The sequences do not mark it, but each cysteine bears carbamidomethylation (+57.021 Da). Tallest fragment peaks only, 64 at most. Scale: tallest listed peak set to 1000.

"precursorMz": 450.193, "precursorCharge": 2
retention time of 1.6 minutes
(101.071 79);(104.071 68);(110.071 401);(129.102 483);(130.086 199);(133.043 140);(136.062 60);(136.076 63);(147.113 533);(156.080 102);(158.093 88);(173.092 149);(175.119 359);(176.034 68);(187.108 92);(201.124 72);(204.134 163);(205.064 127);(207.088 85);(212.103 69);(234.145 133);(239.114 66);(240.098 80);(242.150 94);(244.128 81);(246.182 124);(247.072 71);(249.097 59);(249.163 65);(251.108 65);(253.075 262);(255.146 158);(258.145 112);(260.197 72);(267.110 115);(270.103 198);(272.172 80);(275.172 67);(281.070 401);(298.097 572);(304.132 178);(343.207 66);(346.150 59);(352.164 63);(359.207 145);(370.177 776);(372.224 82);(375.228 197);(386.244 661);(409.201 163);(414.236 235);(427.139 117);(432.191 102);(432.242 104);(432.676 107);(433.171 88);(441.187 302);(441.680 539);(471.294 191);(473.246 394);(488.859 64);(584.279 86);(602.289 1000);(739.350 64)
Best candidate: CHENSPR (99%)
Modifications: only the fixed ones
Formula: C34H54N14O13S
Theoretical neutral mass: 898.3715 Da
Explained intensity: 47%
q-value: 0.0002
Protein: Phosphatidylinositol 5-phosphate 4-kinase type-2 alpha (PIP4K2A, P48426)
Position in protein: 343-349
Protein's organism: Homo sapiens
Observed mass: 898.371 Da
Marked peaks: 110.071 (immonium H); 133.043 (a1); 158.093 (y1-NH3); 175.119 (y1); 239.114 (internal-HE-CO); 249.097 (internal-HE-H2O); 255.146 (y2-NH3); 267.110 (internal-HE); 270.103 (a2); 272.172 (y2); 298.097 (b2); 359.207 (y3); 370.177 (y6++); 427.139 (b3); 441.187 (precursor-H2O++); 441.680 (precursor-NH3++); 473.246 (y4); 584.279 (y5-H2O); 602.289 (y5); 739.350 (y6)

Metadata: Organisms in this study: Homo sapiens and Mus musculus. Conditions of this sample: material: pancreatic islets. Protein digestion was performed with trypsin. The spectra come from Q Exactive, and fragmentation was by HCD.